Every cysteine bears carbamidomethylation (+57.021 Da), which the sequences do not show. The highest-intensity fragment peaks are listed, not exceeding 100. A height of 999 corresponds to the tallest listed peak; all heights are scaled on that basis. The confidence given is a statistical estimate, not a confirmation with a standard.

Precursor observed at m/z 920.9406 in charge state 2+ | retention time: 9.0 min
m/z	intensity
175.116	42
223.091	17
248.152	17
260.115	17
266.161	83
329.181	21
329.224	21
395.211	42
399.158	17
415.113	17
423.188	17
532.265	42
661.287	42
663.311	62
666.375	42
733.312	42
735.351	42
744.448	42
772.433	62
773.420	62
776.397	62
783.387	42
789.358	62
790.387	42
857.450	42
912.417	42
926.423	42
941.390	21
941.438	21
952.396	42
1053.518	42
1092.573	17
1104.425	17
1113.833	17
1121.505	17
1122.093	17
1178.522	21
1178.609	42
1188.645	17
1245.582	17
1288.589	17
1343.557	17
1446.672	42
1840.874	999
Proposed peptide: HKEHMLLYGADNEQR (99%)
Molecular formula: C78H121N25O25S
Mass error: -1.1 ppm
Share of listed intensity explained: 64%
Bonds covered: 9 of 14
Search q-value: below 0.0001
Observed mass: 1839.867 Da
Residues the ladder does not order: H1-K2, G9-A10, D11-Q14
Labelled peaks: y1 = 175.116, b2-H2O = 248.152, b2 = 266.161, b3 = 395.211, b4 = 532.265, y5 = 661.287, b5 = 663.311, b6 = 776.397, y7 = 789.358, parent-NH3(2+) = 912.417, y8 = 952.396, y12 = 1446.672, parent = 1840.874

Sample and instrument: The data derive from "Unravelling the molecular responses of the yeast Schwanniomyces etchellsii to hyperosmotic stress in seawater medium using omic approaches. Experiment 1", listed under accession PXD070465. Sample conditions: organism: Schwanniomyces etchellsii; strain: CECT 11406; material: yeast cells. Proteins were proteolysed with trypsin. What were the spectra measured on? TripleTOF 6600+.